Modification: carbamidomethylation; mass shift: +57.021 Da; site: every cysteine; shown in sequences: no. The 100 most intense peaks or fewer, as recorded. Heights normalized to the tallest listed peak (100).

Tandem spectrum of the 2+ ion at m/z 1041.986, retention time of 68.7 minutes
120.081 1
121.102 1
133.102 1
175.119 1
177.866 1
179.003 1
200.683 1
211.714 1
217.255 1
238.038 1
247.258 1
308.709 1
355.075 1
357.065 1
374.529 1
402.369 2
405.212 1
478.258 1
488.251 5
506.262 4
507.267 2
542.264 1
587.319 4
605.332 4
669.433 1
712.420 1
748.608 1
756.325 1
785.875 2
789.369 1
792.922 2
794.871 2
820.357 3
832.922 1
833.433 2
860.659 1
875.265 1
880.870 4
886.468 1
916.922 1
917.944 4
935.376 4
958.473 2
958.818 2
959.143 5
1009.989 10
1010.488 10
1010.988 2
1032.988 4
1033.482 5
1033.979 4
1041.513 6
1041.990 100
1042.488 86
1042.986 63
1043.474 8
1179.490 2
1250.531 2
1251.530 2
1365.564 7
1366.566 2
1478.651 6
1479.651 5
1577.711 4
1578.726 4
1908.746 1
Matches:
  TGTFVVIDAMLDMM[Oxidation]HTER: tentative, 55%
  TGTFVVIDAMLDM[Oxidation]MHTER: tentative, 45%
Same sequence; the site is what is uncertain.
From protein: Receptor-type tyrosine-protein phosphatase alpha (PTPRA, P18433); Organism: Homo sapiens
Interpreted peaks for the leading candidate: 1041.990 (precursor^2+), 1042.488 (precursor^2+ iso1), 1042.986 (precursor^2+ iso2), 1010.488 (precursor-CH4SO^2+ iso1), 1009.989 (precursor-CH4SO^2+), 1365.564 (y11), 1478.651 (y12), 1479.651 (y12 iso1), 1033.482 (precursor-H2O^2+ iso1), 488.251 (b5-H2O), 506.262 (b5), 605.332 (b6), 1032.988 (precursor-H2O^2+), 1033.979 (precursor-H2O^2+ iso2), 935.376 (y7), 1578.726 (y13 iso1), 587.319 (b6-H2O), 1577.711 (y13), 820.357 (y6), 1010.988 (precursor-CH4SO^2+ iso2), 1366.566 (y11 iso1), 1179.490 (y9), 1250.531 (y10), 833.433 (b8), 1251.530 (y10 iso1), 507.267 (b5 iso1), 789.369 (y13^2+), 886.468 (b9-H2O), 175.119 (y1), 542.264 (y4), 405.212 (y3), 120.081 (immonium F)

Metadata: Derived from Homo sapiens. Cleaved with trypsin. For these spectra the fragmentation method was HCD.